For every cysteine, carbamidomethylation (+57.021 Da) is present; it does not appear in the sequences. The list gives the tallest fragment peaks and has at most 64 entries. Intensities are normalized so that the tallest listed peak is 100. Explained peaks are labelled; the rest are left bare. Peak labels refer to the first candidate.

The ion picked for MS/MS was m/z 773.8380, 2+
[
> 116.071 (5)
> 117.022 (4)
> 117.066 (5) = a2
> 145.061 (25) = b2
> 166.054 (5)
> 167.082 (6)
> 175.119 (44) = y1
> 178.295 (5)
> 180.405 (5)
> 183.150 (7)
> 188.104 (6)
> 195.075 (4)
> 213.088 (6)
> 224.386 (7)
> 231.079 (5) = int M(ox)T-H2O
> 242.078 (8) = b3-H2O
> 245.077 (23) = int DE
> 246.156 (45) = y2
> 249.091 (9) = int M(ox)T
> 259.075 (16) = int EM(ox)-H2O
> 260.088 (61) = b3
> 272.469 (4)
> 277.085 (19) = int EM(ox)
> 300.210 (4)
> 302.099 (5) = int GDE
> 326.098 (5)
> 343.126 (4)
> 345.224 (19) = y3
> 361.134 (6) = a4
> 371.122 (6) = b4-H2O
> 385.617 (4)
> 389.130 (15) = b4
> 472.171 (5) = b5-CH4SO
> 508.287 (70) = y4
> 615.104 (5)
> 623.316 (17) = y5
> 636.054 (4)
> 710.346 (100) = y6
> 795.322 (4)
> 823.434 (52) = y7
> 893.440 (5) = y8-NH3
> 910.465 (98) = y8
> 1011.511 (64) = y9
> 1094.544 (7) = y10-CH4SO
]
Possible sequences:
1. SGDEM(ox)TSLSDYVAR (prob. 99%)
Modified residues: oxidation on M5 | Chemical formula: C62H99N17O27S | Theoretical neutral mass: 1545.6617 Da | Matched intensity: 89% | Bonds covered: 12 of 13 | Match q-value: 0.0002 | Protein match: Histidine kinase/HSP90-like ATPase domain-containing protein (SMACR_04445, A0A8S8ZWW4) | Protein positions: 449-462 | Taxon: Sordaria macrospora

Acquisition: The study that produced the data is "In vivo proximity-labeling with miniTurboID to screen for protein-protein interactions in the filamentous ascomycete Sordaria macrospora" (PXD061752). The sample originates from Sordaria macrospora. Recorded for this sample: material: mycelium, biotin affinity-enriched proteins; medium: Biomalt maize medium. Cleaved with trypsin. Run on Q Exactive HF. Multiply charged fragments may be listed at their singly charged m/z, since the data were charge-deconvoluted.